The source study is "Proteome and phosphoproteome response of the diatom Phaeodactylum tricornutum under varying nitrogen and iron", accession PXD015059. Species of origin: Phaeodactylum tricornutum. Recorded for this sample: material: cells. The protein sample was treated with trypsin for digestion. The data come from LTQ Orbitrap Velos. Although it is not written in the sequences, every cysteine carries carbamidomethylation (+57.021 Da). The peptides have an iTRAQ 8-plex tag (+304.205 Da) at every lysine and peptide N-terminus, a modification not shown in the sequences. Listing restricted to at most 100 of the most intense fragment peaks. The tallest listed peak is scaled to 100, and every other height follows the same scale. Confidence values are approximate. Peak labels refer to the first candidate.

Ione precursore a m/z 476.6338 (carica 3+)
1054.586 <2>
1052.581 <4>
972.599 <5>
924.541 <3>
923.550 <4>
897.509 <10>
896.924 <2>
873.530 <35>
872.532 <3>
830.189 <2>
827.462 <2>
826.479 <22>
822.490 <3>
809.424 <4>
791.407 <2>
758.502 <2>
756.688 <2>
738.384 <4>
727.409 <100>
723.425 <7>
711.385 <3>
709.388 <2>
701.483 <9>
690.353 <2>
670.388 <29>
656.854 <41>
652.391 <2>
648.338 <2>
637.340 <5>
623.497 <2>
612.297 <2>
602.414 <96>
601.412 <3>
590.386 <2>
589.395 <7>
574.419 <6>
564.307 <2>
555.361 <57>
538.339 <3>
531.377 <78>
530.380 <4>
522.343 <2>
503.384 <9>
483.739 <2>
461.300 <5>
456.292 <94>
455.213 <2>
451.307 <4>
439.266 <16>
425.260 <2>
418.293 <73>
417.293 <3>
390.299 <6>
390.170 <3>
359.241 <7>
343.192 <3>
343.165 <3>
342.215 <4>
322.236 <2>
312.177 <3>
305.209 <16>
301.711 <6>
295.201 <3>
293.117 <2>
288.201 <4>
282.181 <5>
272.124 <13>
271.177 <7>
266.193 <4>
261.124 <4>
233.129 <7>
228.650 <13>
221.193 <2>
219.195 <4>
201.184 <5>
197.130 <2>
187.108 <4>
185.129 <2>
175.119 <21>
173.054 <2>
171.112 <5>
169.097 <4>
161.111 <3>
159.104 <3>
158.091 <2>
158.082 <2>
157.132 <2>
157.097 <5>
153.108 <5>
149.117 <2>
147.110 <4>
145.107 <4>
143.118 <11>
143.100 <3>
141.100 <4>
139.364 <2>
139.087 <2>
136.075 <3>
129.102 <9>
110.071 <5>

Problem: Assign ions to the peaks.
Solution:
internal VG-CO: 129.102
internal PA-CO: 141.100
internal AV-CO: 143.118
internal VG: 157.097
internal LA-CO: 157.132
y1-NH3: 158.091
internal PA: 169.097
internal AV: 171.112
internal GD: 173.054
y1: 175.119
internal LA: 185.129
y4^2: 228.650
y2-NH3: 271.177
internal VGD: 272.124
internal PAL: 282.181
y2: 288.201
tag ion: 305.209
y3-NH3: 342.215
y3: 359.241
a1: 390.299
b1: 418.293
y4-NH3: 439.266
y4: 456.292
a2: 503.384
b2: 531.377
y5-NH3: 538.339
y5: 555.361
a3: 574.419
b3: 602.414
y6: 670.388
b4: 701.483
y7-H2O: 709.388
y7: 727.409
b5: 758.502
y8: 826.479
b6: 873.530
y9: 897.509
b7: 972.599

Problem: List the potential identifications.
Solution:
1) LLAVGDVPALR [near certain, 99%]

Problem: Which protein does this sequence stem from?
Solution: TNase-like domain-containing protein (PHATRDRAFT_50440, B7GE46), residues 348 to 358.